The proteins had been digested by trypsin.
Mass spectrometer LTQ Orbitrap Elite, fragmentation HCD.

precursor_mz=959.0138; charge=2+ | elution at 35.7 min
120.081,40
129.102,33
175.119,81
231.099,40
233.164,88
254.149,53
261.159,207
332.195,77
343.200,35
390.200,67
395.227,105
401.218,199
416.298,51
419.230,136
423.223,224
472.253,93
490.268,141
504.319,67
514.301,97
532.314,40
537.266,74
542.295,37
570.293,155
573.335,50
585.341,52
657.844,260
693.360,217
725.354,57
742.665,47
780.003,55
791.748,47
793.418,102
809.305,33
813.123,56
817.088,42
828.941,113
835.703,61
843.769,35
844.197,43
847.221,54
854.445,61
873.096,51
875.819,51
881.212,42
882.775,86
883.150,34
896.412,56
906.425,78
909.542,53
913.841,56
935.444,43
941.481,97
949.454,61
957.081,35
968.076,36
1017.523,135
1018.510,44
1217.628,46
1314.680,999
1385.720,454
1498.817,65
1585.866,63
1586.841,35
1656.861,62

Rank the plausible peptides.
IFASIAPSIYGHEDIKR
Match confidence: 0.99
Close rivals: none

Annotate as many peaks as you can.
| m/z | ion |
|---|---|
| 175.119 | y(1) |
| 416.298 | y(3) |
| 854.445 | y(7) |
| 1017.523 | y(8) |
| 1217.628 | y(10) |
| 1314.680 | y(11) |
| 657.844 | y(11)²⁺ |
| 1385.720 | y(12) |
| 693.360 | y(12)²⁺ |
| 1498.817 | y(13) |
| 793.418 | y(14)²⁺ |
| 1656.861 | y(15) |
| 828.941 | y(15)²⁺ |
| 261.159 | b(2) |
| 332.195 | b(3) |
| 419.230 | b(4) |
| 532.314 | b(5) |
| 401.218 | b(4)-H2O |
| 514.301 | b(5)-H2O |
| 585.341 | b(6)-H2O |
| 233.164 | a(2) |
| 504.319 | a(5) |
| 343.200 | ASIA internal |
| 120.081 | immonium F |